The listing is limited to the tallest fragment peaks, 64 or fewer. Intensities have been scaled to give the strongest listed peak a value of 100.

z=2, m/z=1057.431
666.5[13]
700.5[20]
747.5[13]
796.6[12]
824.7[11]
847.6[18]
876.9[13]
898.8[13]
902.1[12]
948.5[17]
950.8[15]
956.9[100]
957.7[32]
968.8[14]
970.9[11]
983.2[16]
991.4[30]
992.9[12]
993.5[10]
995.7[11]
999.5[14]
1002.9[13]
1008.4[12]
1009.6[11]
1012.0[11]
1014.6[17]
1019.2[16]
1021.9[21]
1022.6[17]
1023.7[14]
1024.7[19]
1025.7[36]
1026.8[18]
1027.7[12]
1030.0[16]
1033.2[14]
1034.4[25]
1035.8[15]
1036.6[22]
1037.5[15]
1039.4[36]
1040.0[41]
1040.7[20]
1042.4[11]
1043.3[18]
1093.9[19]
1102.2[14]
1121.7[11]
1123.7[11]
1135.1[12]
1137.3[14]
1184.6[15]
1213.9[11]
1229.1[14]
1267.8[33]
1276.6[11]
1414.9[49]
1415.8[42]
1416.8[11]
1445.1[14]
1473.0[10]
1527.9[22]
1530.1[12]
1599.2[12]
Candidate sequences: {"SDPESAIFM[Oxidation]EDEEDDVNR": "fairly high, 90%"}
Calculated monoisotopic mass: 2112.8430 Da; Explained intensity: 28%; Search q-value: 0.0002; Organism: Selaginella moellendorffii; Order taken from the database: S1-D2, P3-A6, M9-E10, D11-E12, E13-R18
Interpreted peaks: [(956.9, "y16 2+"), (1414.9, "y11"), (1415.8, "y11 iso1"), (1267.8, "y10"), (991.4, "y8"), (1527.9, "y12"), (700.5, "b7"), (847.6, "b8"), (747.5, "y6"), (1123.7, "b10")]

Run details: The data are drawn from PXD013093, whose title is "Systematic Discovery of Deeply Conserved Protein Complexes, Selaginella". The sample was prepared from Selaginella moellendorffii. Recorded for this sample: run type: fraction series; material: green tissue; extract: native protein extract, size exclusion chromatography; fraction: SEC fraction 05. enzyme=trypsin. The data come from Orbitrap Fusion Lumos. Fragment m/z values are accurate only to about 0.5.